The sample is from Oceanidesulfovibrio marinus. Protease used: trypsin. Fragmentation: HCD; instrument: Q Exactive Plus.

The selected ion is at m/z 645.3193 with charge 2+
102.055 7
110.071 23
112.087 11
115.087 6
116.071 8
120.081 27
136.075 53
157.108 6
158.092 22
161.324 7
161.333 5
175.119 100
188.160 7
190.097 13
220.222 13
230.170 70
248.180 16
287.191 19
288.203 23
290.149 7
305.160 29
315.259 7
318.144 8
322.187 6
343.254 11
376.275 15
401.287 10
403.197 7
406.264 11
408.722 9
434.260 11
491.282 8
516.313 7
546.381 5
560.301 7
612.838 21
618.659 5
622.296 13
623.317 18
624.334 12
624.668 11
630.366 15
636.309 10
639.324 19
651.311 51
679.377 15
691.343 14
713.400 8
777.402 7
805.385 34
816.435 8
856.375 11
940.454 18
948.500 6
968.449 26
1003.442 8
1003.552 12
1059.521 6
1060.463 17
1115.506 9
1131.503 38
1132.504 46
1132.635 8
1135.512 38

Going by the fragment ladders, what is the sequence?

The precursor appears at m/z 645.3193 with charge 2+; its neutral mass is 1288.624 Da.

y series, C-terminal end first, starting from the mass of water plus a proton (19.018):
y1 175.119: +156.101 = R
y2 322.187: +147.068 = F
y? 639.324: +317.137 = possibly M + W (order not shown)
y? 856.375: +217.051 = possibly C(+57.02) + G (order not shown)
y? 1003.442: +147.067 = F
The last y ion falls 286.19 short of MH+, which corresponds to G with the terminal +229.16

The b series goes from the N-terminus, and its starting value is a proton (1.007):
b1 287.191: +286.184 = G with the terminal +229.16
b2 434.260: +147.069 = F
b3 491.282: +57.022 = G
b4 651.311: +160.029 = C(+57.02)
b6 805.385: +154.074 = possibly G + P (order not shown)
b7 968.449: +163.064 = Y
b8 1115.506: +147.057 = F
From the last b ion up to MH+ less water: 156.11 = R

From these steps alone: [TMT6plex]-GFGC[Carbamidomethyl][gap 154.074]YFR.

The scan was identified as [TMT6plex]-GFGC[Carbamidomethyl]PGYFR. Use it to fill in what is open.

- PG: calculated 154.074, observed 154.074
Whole peptide: calculated 1288.623 Da, measured 1288.624.

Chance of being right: 99%
Matched peaks:
imm R-NH3 112.087
imm F 120.081
imm Y 136.075
y1-H2O 157.108
y1-NH3 158.092
y1 175.119
tag ion 230.170
b1 287.191
y2-NH3 305.160
internal-PGY 318.144
y2 322.187
a2 406.264
b2 434.260
b3 491.282
y5-NH3 622.296
a4 623.317
prec-H2O++ 636.309
y5 639.324
b4 651.311
b6 805.385
y7 856.375
a7 940.454
b7 968.449
y8 1003.442
b8 1115.506